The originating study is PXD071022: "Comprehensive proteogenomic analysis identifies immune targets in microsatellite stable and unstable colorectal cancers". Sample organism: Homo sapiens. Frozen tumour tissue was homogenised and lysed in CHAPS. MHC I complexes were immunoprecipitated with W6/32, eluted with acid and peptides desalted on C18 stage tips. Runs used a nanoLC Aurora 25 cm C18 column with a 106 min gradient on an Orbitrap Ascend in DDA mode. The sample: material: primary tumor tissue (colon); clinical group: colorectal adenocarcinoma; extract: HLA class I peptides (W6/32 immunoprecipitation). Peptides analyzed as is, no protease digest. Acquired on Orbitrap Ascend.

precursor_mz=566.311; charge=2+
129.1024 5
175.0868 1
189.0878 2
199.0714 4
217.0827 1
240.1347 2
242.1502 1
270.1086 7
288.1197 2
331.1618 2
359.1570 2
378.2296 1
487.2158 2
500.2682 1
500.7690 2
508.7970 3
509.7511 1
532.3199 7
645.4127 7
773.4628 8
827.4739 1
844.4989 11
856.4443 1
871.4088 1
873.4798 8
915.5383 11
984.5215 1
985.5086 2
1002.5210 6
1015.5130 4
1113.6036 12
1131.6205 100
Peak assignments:
- 532.3199: y4
- 773.4628: y6
- 844.4989: y7
- 915.5383: y8
- 508.7970: y9²⁺
- 217.0827: b2
- 288.1197: b3
- 359.1570: b4
- 487.2158: b5
- 985.5086: b9
- 129.1024: y1-H2O
- 378.2296: y6-H2O²⁺
- 827.4739: y7-NH3
- 199.0714: b2-H2O
- 270.1086: b3-H2O
- 189.0878: a2
- 331.1618: a4
- 1131.6205: parent
Best hit: DTAAQITQRK
ID confidence: high, 99%
PTMs: none; Calculated mass: 1130.6044 Da; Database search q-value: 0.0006; Measured neutral mass: 1130.607 Da